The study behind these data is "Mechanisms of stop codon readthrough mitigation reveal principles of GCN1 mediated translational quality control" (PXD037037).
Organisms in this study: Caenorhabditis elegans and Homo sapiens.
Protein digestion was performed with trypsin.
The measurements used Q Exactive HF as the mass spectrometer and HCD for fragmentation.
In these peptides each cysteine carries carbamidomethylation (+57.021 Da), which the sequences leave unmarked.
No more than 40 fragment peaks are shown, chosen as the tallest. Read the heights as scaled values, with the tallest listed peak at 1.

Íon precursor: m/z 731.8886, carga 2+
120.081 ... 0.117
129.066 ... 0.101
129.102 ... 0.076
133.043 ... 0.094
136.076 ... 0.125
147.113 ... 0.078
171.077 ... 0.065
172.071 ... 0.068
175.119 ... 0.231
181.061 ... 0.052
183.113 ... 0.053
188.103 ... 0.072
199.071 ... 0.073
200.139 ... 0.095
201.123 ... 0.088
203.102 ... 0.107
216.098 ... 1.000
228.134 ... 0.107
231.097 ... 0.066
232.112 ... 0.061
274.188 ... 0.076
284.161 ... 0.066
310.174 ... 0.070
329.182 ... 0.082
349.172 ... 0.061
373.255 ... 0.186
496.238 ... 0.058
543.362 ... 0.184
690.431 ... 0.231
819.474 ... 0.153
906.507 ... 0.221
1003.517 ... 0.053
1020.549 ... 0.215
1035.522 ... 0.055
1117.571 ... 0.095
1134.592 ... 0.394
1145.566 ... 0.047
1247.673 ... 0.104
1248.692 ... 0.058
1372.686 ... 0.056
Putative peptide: TNINNSEFGIVVR
Probability: 0.99
Modifications: none
Molecular formula: C63H103N19O21
Calculated monoisotopic mass: 1461.7576 Da
Mass error: +3.5 ppm
Matched intensity: 71%
Backbone bonds with an ion: 10 of 12
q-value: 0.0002
Protein: Mitotic chromosome and X-chromosome-associated protein mix-1 (mix-1, Q09591)
Organism: Caenorhabditis elegans
Measured neutral mass: 1461.763 Da
Stretches of unproven order: T1-N2, G9-I10
Interpreted peaks: 120.081 (immonium F), 175.119 (y1), 188.103 (a2), 199.071 (b2-NH3), 200.139 (internal NI-CO), 216.098 (b2), 228.134 (internal NI), 274.188 (y2), 329.182 (b3), 373.255 (y3), 543.362 (y5), 690.431 (y6), 819.474 (y7), 906.507 (y8), 1003.517 (y9-NH3), 1020.549 (y9), 1117.571 (y10-NH3), 1134.592 (y10), 1247.673 (y11)